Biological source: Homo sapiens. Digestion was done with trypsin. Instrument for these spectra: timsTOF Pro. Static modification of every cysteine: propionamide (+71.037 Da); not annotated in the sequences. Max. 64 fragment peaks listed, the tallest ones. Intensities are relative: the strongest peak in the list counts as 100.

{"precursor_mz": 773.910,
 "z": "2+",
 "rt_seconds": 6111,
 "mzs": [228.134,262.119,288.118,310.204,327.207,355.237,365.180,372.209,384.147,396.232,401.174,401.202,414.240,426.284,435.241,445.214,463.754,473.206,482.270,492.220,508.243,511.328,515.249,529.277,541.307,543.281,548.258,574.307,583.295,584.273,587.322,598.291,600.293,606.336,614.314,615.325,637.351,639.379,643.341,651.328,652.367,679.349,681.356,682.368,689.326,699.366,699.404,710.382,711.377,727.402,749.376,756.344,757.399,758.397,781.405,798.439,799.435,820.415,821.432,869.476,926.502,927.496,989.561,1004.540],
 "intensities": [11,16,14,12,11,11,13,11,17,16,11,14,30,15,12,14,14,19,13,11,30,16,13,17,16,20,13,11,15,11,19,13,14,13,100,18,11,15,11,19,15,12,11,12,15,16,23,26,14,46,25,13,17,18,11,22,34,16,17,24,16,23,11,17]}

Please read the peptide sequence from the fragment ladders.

From precursor m/z 773.910 and charge 2+, the neutral mass comes to 1545.805 Da.

y ladder, starting at 19.018 for water plus a proton, read from the C-terminus:
y(n) 508.243: +489.225 = a gap, left open
y(n) 749.376: +241.133 = possibly L/I + Q
y(n) 820.415: +71.039 = A
y(n) 1004.540: +184.125 = possibly A + L/I
Last y ion to MH+: 542.27 = a gap, left open

b series read N-terminus first; origin at a proton (1.007):
b2 228.134: +227.127 = possibly A + R, or L/I + N, or Q + V
b3 327.207: +99.073 = V
b4 414.240: +87.033 = S
b5 543.281: +129.041 = E
b6 614.314: +71.033 = A
b7 727.402: +113.088 = L/I
b8 798.439: +71.037 = A
b9 869.476: +71.037 = A
b10 926.502: +57.026 = G

Between the cleavages of b 926.502 and y 508.243, by the precursor mass: 113.07 = L/I

These singly charged ions give only part of the sequence: {227.127}VSEALAAGL{489.225}. Any L could be I.

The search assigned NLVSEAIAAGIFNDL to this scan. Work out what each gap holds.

227.127: NL, 227.127 by calculation
489.225: FNDL, 489.222 by calculation
Calculated mass 1545.804 Da; observed 1545.805 Da.

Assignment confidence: 99%
Labelled peaks:
y(4) 508.243
y(7) 749.376
y(8) 820.415
y(10) 1004.540
b(2) 228.134
b(3) 327.207
b(4) 414.240
b(5) 543.281
b(6) 614.314
b(7) 727.402
b(8) 798.439
b(9) 869.476
b(10) 926.502
b(7)-NH3 710.382
b(8)-NH3 781.405
a(7) 699.404
internal SEA 288.118
internal SEAI 401.202